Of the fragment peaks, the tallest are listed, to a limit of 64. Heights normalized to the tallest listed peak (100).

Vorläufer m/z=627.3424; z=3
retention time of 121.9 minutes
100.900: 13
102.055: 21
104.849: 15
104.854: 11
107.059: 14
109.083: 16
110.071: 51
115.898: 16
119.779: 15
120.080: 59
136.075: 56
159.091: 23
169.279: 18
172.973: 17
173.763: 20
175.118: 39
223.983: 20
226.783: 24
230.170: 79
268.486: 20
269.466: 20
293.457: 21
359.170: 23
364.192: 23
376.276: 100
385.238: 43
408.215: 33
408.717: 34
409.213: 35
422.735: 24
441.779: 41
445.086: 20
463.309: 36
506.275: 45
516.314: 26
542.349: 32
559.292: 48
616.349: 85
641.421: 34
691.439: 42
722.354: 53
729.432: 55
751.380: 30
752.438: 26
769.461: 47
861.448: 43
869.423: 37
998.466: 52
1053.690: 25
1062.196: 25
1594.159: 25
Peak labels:
m/z 175.118: y1
m/z 769.461: y6
m/z 385.238: y6(2+)
m/z 441.779: y7(2+)
m/z 559.292: b3
m/z 722.354: b4
m/z 869.423: b5
m/z 998.466: b6
m/z 752.438: y6-17
m/z 102.055: imm(E)
m/z 120.080: imm(F)
m/z 136.075: imm(Y)
m/z 230.170: intact tag
Top candidate: (+229.16)-EAEYFELPELVRR
Assignment confidence: 99%
Molecular formula: C83[13C]4H135N20[15N]O25; Monoisotopic mass: 1879.0043 Da; Share of listed intensity explained: 35%; Bonds covered: 6 of 12; Source protein: BTB domain-containing protein (KCTD12, A0ABI7WJX0); Residues: 116-128; Neutral mass: 1879.005 Da; Order not shown by the fragments: E1-E3, P8-R12

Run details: The sample is from Felis catus. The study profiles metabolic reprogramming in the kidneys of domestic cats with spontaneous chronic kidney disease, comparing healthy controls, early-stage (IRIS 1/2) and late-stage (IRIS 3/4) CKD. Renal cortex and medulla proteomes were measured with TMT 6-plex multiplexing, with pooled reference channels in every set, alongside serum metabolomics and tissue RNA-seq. Experimental condition: material: kidney medulla. Protease for the digest: trypsin. The mass spectrometer used for acquisition was Orbitrap Fusion Lumos.